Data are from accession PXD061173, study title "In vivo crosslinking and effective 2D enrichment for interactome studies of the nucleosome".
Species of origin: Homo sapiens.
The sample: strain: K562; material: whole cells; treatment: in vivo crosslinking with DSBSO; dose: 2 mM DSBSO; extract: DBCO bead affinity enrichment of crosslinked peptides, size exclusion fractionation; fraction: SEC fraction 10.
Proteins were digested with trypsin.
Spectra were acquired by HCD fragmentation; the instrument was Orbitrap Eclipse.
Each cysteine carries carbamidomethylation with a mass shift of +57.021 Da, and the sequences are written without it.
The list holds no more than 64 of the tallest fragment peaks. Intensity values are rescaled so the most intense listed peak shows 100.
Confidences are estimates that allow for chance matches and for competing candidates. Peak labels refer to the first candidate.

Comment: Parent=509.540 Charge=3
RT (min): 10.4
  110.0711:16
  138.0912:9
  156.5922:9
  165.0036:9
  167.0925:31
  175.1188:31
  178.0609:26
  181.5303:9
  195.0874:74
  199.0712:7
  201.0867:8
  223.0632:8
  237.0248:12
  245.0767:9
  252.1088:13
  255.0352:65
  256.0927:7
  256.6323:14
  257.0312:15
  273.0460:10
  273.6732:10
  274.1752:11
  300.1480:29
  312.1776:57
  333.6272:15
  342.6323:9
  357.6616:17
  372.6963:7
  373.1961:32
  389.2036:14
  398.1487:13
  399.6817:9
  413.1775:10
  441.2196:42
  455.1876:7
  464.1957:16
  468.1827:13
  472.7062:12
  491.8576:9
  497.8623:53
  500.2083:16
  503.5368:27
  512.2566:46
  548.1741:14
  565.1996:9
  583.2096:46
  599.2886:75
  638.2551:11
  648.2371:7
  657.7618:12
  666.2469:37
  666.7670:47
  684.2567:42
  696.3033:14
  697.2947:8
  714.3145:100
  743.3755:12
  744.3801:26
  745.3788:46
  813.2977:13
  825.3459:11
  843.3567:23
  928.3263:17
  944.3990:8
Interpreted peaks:
110.0711	imm(H)
156.5922	y2++
167.0925	a2
175.1188	y1
195.0874	b2
201.0867	int. AE
245.0767	int. ED
252.1088	b3
256.6323	y4++
300.1480	y5++
312.1776	y2
333.6272	b7-H2O++
342.6323	b7++
357.6616	y6++
398.1487	b8-H2O++
413.1775	y7-H2O++
441.2196	y3
464.1957	y8-NH3++
468.1827	b5
472.7062	y8++
503.5368	precursor-H2O+++
512.2566	y4
565.1996	b6-H2O
583.2096	b6
599.2886	y5
638.2551	y11++
657.7618	y12-H2O++
666.2469	b7-H2O
666.7670	y12++
684.2567	b7
696.3033	y6-H2O
697.2947	y6-NH3
714.3145	y6
813.2977	b8
825.3459	y7-H2O
843.3567	y7
928.3263	b9
944.3990	y8
Best candidate: GHGSEDTEDSAEHR
Match confidence: confident, 99%
Modified residues: none
Formula: C58H87N21O28
Calculated monoisotopic mass: 1525.6029 Da
Bonds covered: 11 of 13
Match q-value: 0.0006
Species: Homo sapiens